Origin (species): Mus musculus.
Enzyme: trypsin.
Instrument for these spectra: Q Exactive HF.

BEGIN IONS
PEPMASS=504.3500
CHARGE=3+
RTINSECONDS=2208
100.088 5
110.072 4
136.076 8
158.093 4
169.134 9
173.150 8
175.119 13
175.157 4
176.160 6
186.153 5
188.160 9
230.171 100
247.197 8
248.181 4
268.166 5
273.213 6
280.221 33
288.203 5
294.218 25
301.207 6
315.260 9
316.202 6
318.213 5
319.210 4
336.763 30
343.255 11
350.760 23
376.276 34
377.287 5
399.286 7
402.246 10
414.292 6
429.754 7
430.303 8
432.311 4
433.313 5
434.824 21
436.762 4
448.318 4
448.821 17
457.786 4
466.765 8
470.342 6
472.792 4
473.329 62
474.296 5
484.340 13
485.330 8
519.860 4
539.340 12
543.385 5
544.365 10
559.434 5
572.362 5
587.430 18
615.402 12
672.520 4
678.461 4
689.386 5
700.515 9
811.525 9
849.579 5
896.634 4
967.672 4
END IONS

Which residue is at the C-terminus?
Lysine, written K.

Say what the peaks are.
y1+ at 376.276 | y2+ at 473.329 | y3+ at 544.365 | y4+ at 615.402 | y6+ at 811.525 | b1+ at 587.430 | b1++ at 294.218 | b2+ at 700.515 | b2++ at 350.760 | b3++ at 399.286 | b4+ at 896.634 | b4++ at 448.821 | b5+ at 967.672 | b5++ at 484.340 | b6++ at 519.860 | a1+ at 559.434 | a2+ at 672.520 | int(PVA) at 268.166 | tag ion at 230.171

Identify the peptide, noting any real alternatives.
[TMT6plex]-K[TMT6plex]LPVAAPK[TMT6plex]
Conf.: confident

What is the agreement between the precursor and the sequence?
Expected m/z 504.3478; deviation +4.4 ppm.

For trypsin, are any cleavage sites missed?
The number of missed sites is 1: after K1.